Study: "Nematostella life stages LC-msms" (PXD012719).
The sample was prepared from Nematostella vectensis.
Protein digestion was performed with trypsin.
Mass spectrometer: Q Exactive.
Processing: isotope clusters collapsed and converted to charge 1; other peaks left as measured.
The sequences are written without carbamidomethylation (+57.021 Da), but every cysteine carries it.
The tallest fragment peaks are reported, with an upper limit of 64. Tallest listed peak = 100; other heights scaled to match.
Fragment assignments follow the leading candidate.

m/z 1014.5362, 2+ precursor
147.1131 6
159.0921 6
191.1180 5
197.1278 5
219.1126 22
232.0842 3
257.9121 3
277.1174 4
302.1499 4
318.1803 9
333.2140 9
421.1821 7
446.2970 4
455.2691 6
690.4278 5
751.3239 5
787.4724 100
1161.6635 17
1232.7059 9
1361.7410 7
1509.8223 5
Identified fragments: {"y1": 147.11, "a2": 191.12, "b2": 219.11, "int. FE": 277.12, "b3": 318.18, "y3": 333.21, "y4": 446.30, "int. LPPF": 455.27, "y7": 787.47, "y10": 1161.66, "y11": 1232.71, "y12": 1361.74}
Top hit: FAVMAFEAFNLPPFISVK (very strong, 99%)
Modifications: none; Chemical formula: C100H146N20O23S; Calculated mass: 2027.0590 Da; Mass error: -0.6 ppm; Bonds covered: 9 of 17; Stretches of unproven order: F1-A2, M4-F6, F9-L11, P12-F14, S16-V17